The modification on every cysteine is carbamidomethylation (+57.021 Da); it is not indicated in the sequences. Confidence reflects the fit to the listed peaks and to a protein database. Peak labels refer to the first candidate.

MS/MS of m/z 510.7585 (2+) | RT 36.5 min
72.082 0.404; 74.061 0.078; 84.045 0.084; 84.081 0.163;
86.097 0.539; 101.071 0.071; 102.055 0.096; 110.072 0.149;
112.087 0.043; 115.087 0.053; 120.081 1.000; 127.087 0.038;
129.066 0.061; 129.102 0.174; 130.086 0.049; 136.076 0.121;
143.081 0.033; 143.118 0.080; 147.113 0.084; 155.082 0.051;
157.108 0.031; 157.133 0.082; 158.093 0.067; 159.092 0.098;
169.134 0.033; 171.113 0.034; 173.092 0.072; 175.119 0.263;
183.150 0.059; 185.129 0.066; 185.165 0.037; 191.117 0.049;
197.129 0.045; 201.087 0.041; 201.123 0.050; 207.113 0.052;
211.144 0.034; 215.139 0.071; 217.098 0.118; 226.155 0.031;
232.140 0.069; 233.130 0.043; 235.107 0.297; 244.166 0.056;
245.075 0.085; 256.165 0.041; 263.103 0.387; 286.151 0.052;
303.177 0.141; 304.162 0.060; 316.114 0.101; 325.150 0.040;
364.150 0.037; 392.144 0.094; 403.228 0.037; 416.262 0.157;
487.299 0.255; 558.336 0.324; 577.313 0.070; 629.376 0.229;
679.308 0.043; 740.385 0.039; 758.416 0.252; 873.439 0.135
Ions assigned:
y1	175.119
y2	232.140
y3	303.177
y4	416.262
y5	487.299
y6	558.336
y7	629.376
y8	758.416
y9	873.439
b2	263.103
b3	392.144
y1-H2O	157.108
y1-NH3	158.093
y3-NH3	286.151
a2	235.107
a3	364.150
int AG-CO	101.071
int AA-CO	115.087
int AG	129.066
int AA	143.081
int AL-CO	157.133
int EA-CO	173.092
int AL	185.129
int EA	201.087
int DE	245.075
int AAL	256.165
int DEA	316.114
immonium E-H2O	84.045
immonium L/I	86.097
immonium E	102.055
immonium R-NH3	112.087
immonium F	120.081
Call: FDEAAALAGR (firm)
PTMs: none
Chemical formula: C44H69N13O15
Measured neutral mass: 1019.502 Da

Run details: The specimen is from Myxococcus xanthus DK 1622. Sample conditions: strain: DK1622 derivative. The peptides come from proteins digested with trypsin. MS used: Q Exactive.